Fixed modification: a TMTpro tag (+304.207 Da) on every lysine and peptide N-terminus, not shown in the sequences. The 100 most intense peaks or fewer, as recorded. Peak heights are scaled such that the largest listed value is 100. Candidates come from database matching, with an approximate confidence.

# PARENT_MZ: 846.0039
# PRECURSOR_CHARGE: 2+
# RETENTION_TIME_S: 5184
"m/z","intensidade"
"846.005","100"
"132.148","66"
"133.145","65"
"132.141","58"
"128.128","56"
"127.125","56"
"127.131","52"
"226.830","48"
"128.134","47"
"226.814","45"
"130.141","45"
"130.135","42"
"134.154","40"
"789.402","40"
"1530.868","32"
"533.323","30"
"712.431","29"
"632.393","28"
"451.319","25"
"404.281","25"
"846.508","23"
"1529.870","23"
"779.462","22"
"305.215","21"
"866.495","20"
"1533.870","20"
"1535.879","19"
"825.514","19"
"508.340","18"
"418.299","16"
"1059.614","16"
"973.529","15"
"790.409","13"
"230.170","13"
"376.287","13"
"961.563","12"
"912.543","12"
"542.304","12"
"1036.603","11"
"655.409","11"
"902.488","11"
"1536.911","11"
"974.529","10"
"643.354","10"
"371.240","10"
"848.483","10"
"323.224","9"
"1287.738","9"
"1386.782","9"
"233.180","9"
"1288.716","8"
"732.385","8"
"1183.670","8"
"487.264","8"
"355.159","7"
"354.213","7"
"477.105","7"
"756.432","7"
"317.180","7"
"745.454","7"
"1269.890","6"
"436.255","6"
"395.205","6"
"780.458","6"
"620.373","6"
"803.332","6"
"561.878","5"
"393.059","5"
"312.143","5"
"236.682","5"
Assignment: VEVFSLGFGK
P(correct): 99%
Molecular formula: C68[13C]14H129N13[15N]4O20
Calculated mass: 1689.9951 Da
Precursor error: -1.1 ppm
Share of listed intensity explained: 67%
From protein: Hypothetical zinc metalloprotease (Bd3787, Q6MGY2)
Location: 43-52
Protein's organism: Bdellovibrio bacteriovorus
Stretches of unproven order: none
Ion assignments:
ion	m/z
y_1	451.319
y_2	508.340
y_3	655.409
y_4	712.431
y_5	825.514
y_6	912.543
y_7	1059.614
y_9	1287.738
b_1	404.281
b_2	533.323
b_3	632.393
b_4	779.462
b_5	866.495
b_7	1036.603
b_8	1183.670
b_5-H2O	848.483
b_6-H2O	961.563
a_1	376.287
precursor 2+	846.005
whole tag	305.215
tag reporter	127.125
tag reporter	127.131
tag reporter	128.128
tag reporter	128.134
tag reporter	130.135
tag reporter	130.141
tag reporter	132.141
tag reporter	132.148
tag reporter	133.145
tag reporter	134.154
precursor 2+ 13C	846.508

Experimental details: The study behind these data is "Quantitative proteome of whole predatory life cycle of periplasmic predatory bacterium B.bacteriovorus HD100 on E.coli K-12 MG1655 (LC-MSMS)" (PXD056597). The sample analysed here came from Bdellovibrio bacteriovorus HD100. Conditions of this sample: strain: HD100 and K-12 MG1655; material: cell pellet; genotype: wild type; medium: Ca/HEPES buffer. Digestion protease: trypsin. The spectra were recorded on Orbitrap Fusion Lumos.